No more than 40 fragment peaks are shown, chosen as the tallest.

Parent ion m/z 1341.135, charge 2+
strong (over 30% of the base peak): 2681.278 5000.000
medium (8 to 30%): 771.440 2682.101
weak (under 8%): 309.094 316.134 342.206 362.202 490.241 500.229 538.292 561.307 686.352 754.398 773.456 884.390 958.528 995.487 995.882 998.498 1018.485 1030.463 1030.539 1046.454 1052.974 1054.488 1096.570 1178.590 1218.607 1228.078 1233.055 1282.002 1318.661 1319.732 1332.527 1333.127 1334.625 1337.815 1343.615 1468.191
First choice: DILSQQYEQLVC[Carbamidomethyl]C[Carbamidomethyl]SWPIAQQSK
Confidence in the match: weak, 60%
Observed mass: 2680.255 Da
Annotation: prec = 2681.278 | y7 = 771.440 | b10 = 1218.607 | y3 = 362.202 | b3 = 342.206 | y17-NH3 2+ = 1054.488 | y5 = 561.307 | y7-NH3 = 754.398

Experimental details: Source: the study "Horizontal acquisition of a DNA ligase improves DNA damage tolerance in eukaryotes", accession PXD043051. Taxonomy: Adineta vaga. Conditions of this sample: material: whole animal soluble protein extract. Protease for the digest: trypsin. Note that the instrument was timsTOF Pro.